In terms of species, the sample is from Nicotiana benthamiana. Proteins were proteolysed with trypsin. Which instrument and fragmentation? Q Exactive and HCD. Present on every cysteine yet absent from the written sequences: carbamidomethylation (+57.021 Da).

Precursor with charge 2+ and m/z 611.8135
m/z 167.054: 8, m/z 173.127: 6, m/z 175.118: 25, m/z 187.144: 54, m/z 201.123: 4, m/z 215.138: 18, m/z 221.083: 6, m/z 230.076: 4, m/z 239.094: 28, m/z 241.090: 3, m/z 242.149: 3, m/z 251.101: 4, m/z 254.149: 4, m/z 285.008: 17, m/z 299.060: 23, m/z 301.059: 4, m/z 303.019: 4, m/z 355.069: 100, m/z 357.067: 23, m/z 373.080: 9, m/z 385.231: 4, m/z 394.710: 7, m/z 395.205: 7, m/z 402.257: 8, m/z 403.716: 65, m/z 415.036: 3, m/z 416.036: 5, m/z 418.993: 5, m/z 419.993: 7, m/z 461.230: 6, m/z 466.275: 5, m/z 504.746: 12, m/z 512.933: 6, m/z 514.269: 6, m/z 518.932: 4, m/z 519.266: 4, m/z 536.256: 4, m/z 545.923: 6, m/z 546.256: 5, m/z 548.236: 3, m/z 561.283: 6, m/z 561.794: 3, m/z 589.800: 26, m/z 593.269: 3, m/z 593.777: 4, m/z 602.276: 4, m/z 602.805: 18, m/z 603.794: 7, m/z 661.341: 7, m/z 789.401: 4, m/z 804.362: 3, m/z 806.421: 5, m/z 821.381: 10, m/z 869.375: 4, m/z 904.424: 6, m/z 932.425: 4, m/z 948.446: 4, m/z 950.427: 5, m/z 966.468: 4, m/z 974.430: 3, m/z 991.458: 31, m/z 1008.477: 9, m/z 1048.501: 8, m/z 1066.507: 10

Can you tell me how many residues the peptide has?
It has 10 residues.

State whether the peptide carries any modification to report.
None to report.

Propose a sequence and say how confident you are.
TLSDQFEARR
Posterior probability: 0.99

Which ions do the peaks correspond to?
- 173.127: internal LS-CO
- 175.118: y1
- 187.144: a2
- 201.123: internal LS
- 215.138: b2
- 385.231: y3-NH3
- 394.710: y6-H2O^2
- 395.205: y6-NH3^2
- 402.257: y3
- 403.716: y6^2
- 461.230: y7^2
- 504.746: y8^2
- 514.269: y4-NH3
- 561.283: y9^2
- 602.805: prec-H2O^2
- 661.341: y5-NH3
- 789.401: y6-NH3
- 806.421: y6
- 904.424: y7-NH3
- 991.458: y8-NH3
- 1008.477: y8
- 1048.501: b9

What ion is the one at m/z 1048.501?
m/z 1048.501 is assigned as b9, that is, the first 9 residues (TLSDQFEAR), charge 1+.

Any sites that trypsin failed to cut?
It contains 1, located after R9.